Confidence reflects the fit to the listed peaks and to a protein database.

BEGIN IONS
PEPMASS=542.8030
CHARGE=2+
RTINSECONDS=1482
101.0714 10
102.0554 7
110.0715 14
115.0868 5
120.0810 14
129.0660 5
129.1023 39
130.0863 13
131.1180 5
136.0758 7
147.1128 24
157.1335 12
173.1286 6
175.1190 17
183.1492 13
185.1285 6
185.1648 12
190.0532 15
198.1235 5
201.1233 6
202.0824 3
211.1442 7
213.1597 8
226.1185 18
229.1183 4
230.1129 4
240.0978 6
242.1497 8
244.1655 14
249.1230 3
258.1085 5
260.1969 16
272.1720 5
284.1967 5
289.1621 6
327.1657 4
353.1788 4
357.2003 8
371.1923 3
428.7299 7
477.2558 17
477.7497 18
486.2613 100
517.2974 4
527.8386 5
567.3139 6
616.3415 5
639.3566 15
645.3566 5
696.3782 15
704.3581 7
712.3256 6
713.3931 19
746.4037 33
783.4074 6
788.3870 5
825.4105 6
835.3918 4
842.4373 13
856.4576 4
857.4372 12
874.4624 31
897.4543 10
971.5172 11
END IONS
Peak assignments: Imm-Q 101.07 | Imm-E 102.06 | y1-H2O+ 129.10 | y1-NH3+ 130.09 | y1+ 147.11 | a2+ 183.15 | internal PQ-CO 198.12 | b2+ 211.14 | internal PQ 226.12 | internal QT 230.11 | internal QE-H2O 240.10 | internal QE 258.11 | y2+ 260.20 | internal PQT 327.17 | internal QEL-H2O 353.18 | internal QEL 371.19 | y7-H2O++ 428.73 | y8-H2O++ 477.26 | y8-NH3++ 477.75 | y8++ 486.26 | y4+ 517.30 | y5+ 645.36 | internal PQTQQE 712.33 | y6+ 746.40 | b7+ 825.41 | y7-H2O+ 856.46 | y7-NH3+ 857.44 | y7+ 874.46 | y8+ 971.52
Match: LPQTQQELK - very strong, 99%
PTMs: none
Molecular formula: C47H81N13O16
Precursor mass error: -0.9 ppm
Backbone bonds with an ion: 7 of 8
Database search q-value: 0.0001
From protein: Structural maintenance of chromosomes protein 4 (Smc4, Q8CG47)
Protein positions: 546-554
Precursor neutral mass: 1083.591 Da
Order taken from the database: Q6-E7

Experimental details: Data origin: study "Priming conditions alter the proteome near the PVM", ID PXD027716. Sample organism: Mus musculus. Sample conditions: strain: T. gondii ME49 expressing GFP and luciferase; material: bone marrow-derived dendritic cells; treatment: Toxoplasma gondii infection; time: 2 h post-infection. Proteolysis: trypsin. Mass spectrometer: Q Exactive HF. Fragmentation method: HCD.